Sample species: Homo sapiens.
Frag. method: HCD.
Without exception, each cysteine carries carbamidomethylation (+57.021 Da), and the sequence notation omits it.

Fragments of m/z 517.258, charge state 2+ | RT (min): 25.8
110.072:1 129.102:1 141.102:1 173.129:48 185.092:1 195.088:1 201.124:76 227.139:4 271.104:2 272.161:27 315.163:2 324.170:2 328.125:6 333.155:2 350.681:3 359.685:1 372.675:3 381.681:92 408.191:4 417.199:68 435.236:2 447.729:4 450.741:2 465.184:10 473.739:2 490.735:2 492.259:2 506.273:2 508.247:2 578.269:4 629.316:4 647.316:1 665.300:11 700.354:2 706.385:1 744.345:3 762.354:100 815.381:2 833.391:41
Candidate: SLAPSIHGHD
Assignment confidence: confident
Chemical formula: C44H68N14O15
Calculated mass: 1032.4989 Da
Intensity explained: 95%
Backbone bonds with an ion: 9 of 9
Order not shown by the fragments: none
Labelled peaks: 110.072 [immonium H]; 173.129 [a2]; 185.092 [internal PS]; 195.088 [internal HG]; 201.124 [b2]; 271.104 [y2]; 272.161 [b3]; 328.125 [y3]; 333.155 [y6²⁺]; 372.675 [y7-H2O²⁺]; 381.681 [y7²⁺]; 408.191 [y8-H2O²⁺]; 417.199 [y8²⁺]; 435.236 [internal PSIH]; 450.741 [b9²⁺]; 465.184 [y4]; 473.739 [y9²⁺]; 492.259 [internal PSIHG]; 508.247 [parent-H2O²⁺]; 578.269 [y5]; 629.316 [internal PSIHGH]; 665.300 [y6]; 706.385 [b7]; 744.345 [y7-H2O]; 762.354 [y7]; 815.381 [y8-H2O]; 833.391 [y8]